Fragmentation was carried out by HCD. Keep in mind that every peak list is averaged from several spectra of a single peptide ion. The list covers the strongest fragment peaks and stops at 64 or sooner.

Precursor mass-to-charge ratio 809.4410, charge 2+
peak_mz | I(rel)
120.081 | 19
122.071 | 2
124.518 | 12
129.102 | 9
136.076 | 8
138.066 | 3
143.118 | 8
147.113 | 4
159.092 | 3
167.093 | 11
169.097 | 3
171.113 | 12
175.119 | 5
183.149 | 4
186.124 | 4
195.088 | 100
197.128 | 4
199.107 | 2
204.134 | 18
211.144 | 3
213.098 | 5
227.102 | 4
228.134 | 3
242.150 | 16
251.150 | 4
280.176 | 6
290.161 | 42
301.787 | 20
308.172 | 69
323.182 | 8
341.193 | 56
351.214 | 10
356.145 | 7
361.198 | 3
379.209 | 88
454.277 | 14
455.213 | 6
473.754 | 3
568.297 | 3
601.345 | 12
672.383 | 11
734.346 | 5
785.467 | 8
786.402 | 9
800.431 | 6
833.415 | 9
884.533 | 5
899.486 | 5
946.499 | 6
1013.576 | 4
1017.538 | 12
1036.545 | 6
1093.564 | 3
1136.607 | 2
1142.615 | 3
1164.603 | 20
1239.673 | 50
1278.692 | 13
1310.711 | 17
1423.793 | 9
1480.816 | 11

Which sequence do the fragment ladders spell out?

The 2+ precursor ion, m/z 809.4410, has neutral mass 1616.867 Da.

The y series is read from the C-terminus and starts from water plus a proton (19.018):
y1 147.113: +128.095 = K
y2 204.134: +57.021 = G
y3 341.193: +137.059 = H
y4 454.277: +113.084 = L/I
y5 601.345: +147.068 = F
y6 672.383: +71.038 = A
y7 785.467: +113.084 = L/I
y8 884.533: +99.066 = V
y9 1013.576: +129.043 = E
y10 1142.615: +129.039 = E
y11 1239.673: +97.058 = P
y12 1310.711: +71.038 = A
y13 1423.793: +113.082 = L/I
y14 1480.816: +57.023 = G
From the final y ion to the full peptide (MH+): 137.06 = H

Series: b; read from: N-terminus; start: a proton (1.007):
b2 195.088: +194.081 = a mass that would fit G + H
b3 308.172: +113.084 = L/I
b4 379.209: +71.037 = A
b ion 734.346: +355.137 = a stretch that the mass alone does not identify
b ion 833.415: +99.069 = V
b ion 946.499: +113.084 = L/I
b ion 1017.538: +71.039 = A
b ion 1164.603: +147.065 = F

The peptide HGLAPEEVLAFIHGK is the match, with a theoretical mass of 1616.867 Da. Caveat: nothing in these steps tells L from I.

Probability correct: 99%
Peaks accounted for: 120.081 -> immonium F | 129.102 -> y1-H2O | 143.118 -> internal GL-CO | 147.113 -> y1 | 167.093 -> a2 | 169.097 -> internal AP | 171.113 -> internal GL | 186.124 -> y2-H2O | 195.088 -> b2 | 199.107 -> internal PE-CO | 204.134 -> y2 | 227.102 -> internal PE | 242.150 -> internal GLA | 251.150 -> internal IH | 280.176 -> a3 | 290.161 -> b3-H2O | 308.172 -> b3 | 323.182 -> y3-H2O | 341.193 -> y3 | 351.214 -> a4 | 356.145 -> internal PEE | 361.198 -> b4-H2O | 379.209 -> b4 | 454.277 -> y4 | 455.213 -> internal PEEV | 473.754 -> b9 2+ | 568.297 -> internal PEEVL | 601.345 -> y5 | 672.383 -> y6 | 734.346 -> b7 | 785.467 -> y7 | 800.431 -> parent-H2O 2+ | 833.415 -> b8 | 884.533 -> y8 | 946.499 -> b9 | 1013.576 -> y9 | 1017.538 -> b10 | 1136.607 -> a11 | 1142.615 -> y10 | 1164.603 -> b11 | 1239.673 -> y11 | 1310.711 -> y12 | 1423.793 -> y13 | 1480.816 -> y14